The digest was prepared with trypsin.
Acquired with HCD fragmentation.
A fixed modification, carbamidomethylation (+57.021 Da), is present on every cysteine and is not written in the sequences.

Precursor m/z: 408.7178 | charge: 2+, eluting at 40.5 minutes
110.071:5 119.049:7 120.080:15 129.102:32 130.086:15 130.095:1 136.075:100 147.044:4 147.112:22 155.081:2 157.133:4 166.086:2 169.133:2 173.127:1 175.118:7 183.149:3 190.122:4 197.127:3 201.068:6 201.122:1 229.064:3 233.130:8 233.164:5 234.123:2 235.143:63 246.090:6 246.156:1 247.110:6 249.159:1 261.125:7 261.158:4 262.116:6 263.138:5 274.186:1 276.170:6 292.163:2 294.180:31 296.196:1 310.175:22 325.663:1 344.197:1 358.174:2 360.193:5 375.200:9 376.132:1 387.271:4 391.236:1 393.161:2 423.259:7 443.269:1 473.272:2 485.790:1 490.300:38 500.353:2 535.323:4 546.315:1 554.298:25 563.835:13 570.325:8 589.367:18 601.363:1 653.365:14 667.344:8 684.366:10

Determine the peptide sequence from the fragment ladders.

Neutral mass 815.421 Da (precursor m/z 408.7178, 2+).

y ladder as read from the C-terminus, with water plus a proton (19.018) as the base:
y1 147.112: +128.094 = K
y2 294.180: +147.068 = F
y4 554.298: +260.118 = a gap (could be L/I + M(+15.99), or P + Y, in either order)
y5 653.365: +99.067 = V
Taking the last y ion from MH+ leaves 163.06 = Y

These singly charged ions give only part of the sequence: YV(260.118 Da)FK.

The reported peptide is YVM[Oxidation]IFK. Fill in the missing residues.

M[Oxidation]I accounts for the 260.118 gap (calc. 260.119).
The peptide's calculated mass is 815.425 Da.

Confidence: highly likely, 90%
Matched peaks: 120.08 -> immonium F, 129.10 -> y_1-H2O, 130.09 -> y_1-NH3, 136.08 -> immonium Y, 147.11 -> y_1, 233.13 -> M[Oxidation]I-CO internal, 233.16 -> IF-CO internal, 235.14 -> a_2, 247.11 -> VM[Oxidation] internal, 261.13 -> M[Oxidation]I internal, 261.16 -> IF internal, 263.14 -> b_2, 276.17 -> y_2-H2O, 294.18 -> y_2, 360.19 -> VM[Oxidation]I internal, 490.30 -> y_4-CH4SO, 554.30 -> y_4, 589.37 -> y_5-CH4SO, 653.37 -> y_5